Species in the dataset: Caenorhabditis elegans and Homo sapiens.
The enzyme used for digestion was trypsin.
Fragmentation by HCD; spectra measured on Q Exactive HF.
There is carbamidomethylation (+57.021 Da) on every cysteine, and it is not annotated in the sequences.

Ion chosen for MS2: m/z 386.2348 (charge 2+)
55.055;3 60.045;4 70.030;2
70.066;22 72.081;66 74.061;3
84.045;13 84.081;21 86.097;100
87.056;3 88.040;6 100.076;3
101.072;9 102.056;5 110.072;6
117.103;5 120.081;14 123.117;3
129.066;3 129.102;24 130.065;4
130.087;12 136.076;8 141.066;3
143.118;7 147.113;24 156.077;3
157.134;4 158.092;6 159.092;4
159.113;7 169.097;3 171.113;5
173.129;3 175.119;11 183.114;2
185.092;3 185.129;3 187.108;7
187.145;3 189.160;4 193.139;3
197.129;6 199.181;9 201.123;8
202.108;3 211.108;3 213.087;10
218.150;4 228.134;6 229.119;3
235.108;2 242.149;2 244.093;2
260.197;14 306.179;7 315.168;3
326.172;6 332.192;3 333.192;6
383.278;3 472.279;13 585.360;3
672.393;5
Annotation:
y1 +K	147.113
y2 +L	260.197
y4 +PD	472.279
y5 +L	585.360
y6 +S	672.393
b2 +VS	187.108
y1-H2O	129.102
y1-NH3	130.087
b2-H2O	169.097
a2	159.113
internal SL-CO	173.129
internal SL-H2O	183.114
internal PD-CO	185.092
internal SL	201.123
internal PD	213.087
internal DL	229.119
internal LPD	326.172
imm(S)	60.045
imm(P)	70.066
imm(V)	72.081
imm(K-NH3)	84.081
imm(L/I)	86.097
imm(D)	88.040
Ranked matches: {"VSLPDLK": 0.98}
Formula: C35H62N8O11
Explained intensity: 65%
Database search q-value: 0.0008
From protein: PHD-type domain-containing protein (taf-3, E9P861)
Residues whose order the peaks leave open: P4-D5